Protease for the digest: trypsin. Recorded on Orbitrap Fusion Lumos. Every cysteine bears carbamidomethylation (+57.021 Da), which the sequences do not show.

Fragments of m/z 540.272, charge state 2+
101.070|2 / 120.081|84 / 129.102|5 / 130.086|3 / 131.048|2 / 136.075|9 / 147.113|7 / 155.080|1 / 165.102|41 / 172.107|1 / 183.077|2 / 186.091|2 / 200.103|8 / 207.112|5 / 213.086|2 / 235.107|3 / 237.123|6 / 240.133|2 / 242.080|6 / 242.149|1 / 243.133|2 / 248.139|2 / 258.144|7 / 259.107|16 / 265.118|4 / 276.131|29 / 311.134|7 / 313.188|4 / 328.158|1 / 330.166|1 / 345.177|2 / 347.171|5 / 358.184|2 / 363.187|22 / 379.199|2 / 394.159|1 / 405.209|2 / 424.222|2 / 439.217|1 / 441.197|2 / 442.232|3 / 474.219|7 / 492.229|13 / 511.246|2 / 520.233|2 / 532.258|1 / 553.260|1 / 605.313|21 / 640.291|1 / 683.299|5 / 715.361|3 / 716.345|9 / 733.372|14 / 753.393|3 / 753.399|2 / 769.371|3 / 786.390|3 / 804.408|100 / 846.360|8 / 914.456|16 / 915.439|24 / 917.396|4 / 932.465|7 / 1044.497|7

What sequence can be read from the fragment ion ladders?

The precursor sits at m/z 540.272 with charge 2+, so the neutral mass is 1078.529 Da.

y ions, from the C-terminus, starting at water plus a proton (19.018):
y1 147.113: +128.095 = K
y3 363.187: +216.074 = a gap (could be D + T, or E + S, in either order)
y4 492.229: +129.042 = E
y5 605.313: +113.084 = L/I
y6 733.372: +128.059 = Q
y7 804.408: +71.036 = A
y8 932.465: +128.057 = Q
From the last y ion up to MH+: 147.07 = F

b-ion ladder, read starting at the N-terminus, from a single proton (1.007):
b2 276.131: +275.124 = a gap (could be F + Q, or K + M(+15.99), in either order)
b3 347.171: +71.040 = A

Combined: FQAQLE[gap 216.074]K. These steps give only the mass of each gap. Leu and Ile weigh the same, so both are written L.

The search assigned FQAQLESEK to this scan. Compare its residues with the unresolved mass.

- SE: calculated 216.075, observed 216.074
Calculated mass 1078.529 Da; observed 1078.529 Da.

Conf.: 99%
Peak labels: 147.113 y1; 363.187 y3; 492.229 y4; 605.313 y5; 733.372 y6; 804.408 y7; 932.465 y8; 276.131 b2; 347.171 b3; 129.102 y1-H2O; 130.086 y1-NH3; 258.144 y2-H2O; 345.177 y3-H2O; 474.219 y4-H2O; 715.361 y6-H2O; 716.345 y6-NH3; 358.184 y6-H2O 2+; 914.456 y8-H2O; 915.439 y8-NH3; 259.107 b2-NH3; 248.139 a2; 172.107 internal QA-CO; 200.103 internal QA; 242.149 internal QL; 243.133 internal LE; 313.188 internal AQL; 328.158 internal QAQ; 330.166 internal LES; 442.232 internal AQLE; 101.070 imm(Q); 120.081 imm(F)